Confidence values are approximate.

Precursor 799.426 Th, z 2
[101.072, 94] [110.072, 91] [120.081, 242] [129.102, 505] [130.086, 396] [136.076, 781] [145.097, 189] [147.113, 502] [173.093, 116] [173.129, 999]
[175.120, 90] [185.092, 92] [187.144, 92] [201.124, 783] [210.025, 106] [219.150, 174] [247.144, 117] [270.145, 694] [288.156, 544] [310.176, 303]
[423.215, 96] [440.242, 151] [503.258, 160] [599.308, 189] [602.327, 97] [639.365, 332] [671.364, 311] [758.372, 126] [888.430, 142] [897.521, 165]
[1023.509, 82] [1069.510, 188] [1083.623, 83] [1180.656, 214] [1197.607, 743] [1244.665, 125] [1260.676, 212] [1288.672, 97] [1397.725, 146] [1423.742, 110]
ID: SLSLPWRPSTYYK 99%
Modifications: none
Formula: C76H112N18O20
Monoisotopic mass: 1596.8300 Da
Share of listed intensity explained: 68%
Backbone bonds with an ion: 6 of 12
Taxon: Homo sapiens
Neutral mass: 1596.837 Da
Residues the ladder does not order: S1-L2, P5-R7, P8-Y11
Fragment matches: 147.113 y1, 310.176 y2, 758.372 y6, 1197.607 y9, 599.308 y9 2+, 1397.725 y11, 201.124 b2, 288.156 b3, 1288.672 b11, 129.102 y1-H2O, 130.086 y1-NH3, 270.145 b3-H2O, 173.129 a2, 1260.676 a11, 185.092 int(PS), 440.242 int(PWR), 136.076 imm. Y

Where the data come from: The sample comes from Homo sapiens. Sample conditions: material: ejaculated spermatozoa. Precursors were fragmented using HCD.